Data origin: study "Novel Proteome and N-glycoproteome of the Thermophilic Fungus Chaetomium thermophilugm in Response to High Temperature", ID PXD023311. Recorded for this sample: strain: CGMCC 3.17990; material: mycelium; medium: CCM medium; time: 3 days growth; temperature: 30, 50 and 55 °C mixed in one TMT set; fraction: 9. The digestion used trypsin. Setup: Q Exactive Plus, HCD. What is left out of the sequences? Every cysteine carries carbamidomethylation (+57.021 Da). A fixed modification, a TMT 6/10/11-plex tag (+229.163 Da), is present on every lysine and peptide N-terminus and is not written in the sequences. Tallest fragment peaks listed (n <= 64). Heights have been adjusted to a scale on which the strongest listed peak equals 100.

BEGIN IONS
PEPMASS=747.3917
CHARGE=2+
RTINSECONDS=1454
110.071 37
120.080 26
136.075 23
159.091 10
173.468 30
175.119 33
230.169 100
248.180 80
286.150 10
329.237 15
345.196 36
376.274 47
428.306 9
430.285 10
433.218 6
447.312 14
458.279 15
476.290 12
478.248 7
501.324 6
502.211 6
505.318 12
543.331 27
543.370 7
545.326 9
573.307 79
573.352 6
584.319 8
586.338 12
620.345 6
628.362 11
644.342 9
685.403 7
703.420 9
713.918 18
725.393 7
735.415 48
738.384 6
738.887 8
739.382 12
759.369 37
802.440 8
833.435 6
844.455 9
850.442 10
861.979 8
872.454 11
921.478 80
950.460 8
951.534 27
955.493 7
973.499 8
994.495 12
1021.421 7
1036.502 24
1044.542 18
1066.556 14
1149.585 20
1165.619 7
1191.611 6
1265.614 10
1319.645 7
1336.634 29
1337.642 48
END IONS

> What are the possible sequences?
DLN[+0.9840]ADLTAFQR (prob. 99%)

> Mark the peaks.
* 230.169 = tag ion
* 921.478 = y8
* 573.307 = b3
* 735.415 = y6
* 759.369 = b5
* 345.196 = b1
* 175.119 = y1
* 120.080 = imm. F
* 1036.502 = y9
* 1149.585 = y10
* 1044.542 = b8
* 458.279 = b2
* 739.382 = prec-H2O^2+ iso2
* 872.454 = b6
* 850.442 = y7
* 286.150 = y2-NH3
* 430.285 = a2
* 844.455 = a6
* 644.342 = b4
* 738.887 = prec-H2O^2+ iso1
* 973.499 = b7
* 955.493 = b7-H2O
* 1191.611 = b9
* 738.384 = prec-H2O^2+
* 433.218 = y3-NH3

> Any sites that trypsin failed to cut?
There are none.

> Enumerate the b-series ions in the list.
b1, b2, b3, b4, b5, b6, b7, b8 and b9.